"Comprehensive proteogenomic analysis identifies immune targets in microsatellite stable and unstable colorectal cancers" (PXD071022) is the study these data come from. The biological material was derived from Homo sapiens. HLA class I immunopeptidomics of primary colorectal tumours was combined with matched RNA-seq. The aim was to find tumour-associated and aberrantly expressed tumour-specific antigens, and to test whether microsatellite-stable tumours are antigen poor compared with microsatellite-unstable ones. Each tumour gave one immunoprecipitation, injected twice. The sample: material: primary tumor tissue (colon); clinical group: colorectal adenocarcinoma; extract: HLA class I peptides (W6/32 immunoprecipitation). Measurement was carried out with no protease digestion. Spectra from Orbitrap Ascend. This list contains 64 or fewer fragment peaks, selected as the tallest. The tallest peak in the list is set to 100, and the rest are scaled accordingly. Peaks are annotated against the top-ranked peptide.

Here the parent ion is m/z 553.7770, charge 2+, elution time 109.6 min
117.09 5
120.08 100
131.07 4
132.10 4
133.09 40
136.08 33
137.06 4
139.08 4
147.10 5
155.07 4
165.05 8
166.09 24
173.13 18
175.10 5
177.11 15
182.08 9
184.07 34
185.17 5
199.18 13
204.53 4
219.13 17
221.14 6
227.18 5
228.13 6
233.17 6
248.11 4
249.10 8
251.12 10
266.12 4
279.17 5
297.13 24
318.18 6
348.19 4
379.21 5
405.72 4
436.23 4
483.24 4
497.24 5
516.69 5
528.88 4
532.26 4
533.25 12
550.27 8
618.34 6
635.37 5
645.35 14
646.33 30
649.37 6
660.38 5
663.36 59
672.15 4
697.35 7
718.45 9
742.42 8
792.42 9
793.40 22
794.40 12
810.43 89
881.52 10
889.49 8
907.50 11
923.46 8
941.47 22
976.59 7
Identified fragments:
imm. F: 120.08
y1: 166.09
int. NI: 228.13
b2-H2O: 248.11
b2-NH3: 249.10
b2: 266.12
y2: 297.13
b3: 379.21
b7++: 405.72
b4: 436.23
b5-H2O: 532.26
b5-NH3: 533.25
b5: 550.27
a6: 635.37
b6-H2O: 645.35
b6-NH3: 646.33
b6: 663.36
b7-H2O: 792.42
b7-NH3: 793.40
b7: 810.43
b8-H2O: 923.46
b8: 941.47
Leading candidate: QHIGNIFMF (confidence 0.99)
Modified residues: none; Elemental formula: C52H75N13O12S; Calculated monoisotopic mass: 1105.5379 Da; Error: +1.4 ppm; Bond coverage: 7 of 8; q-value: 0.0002; Organism: Homo sapiens; Measured neutral mass: 1105.539 Da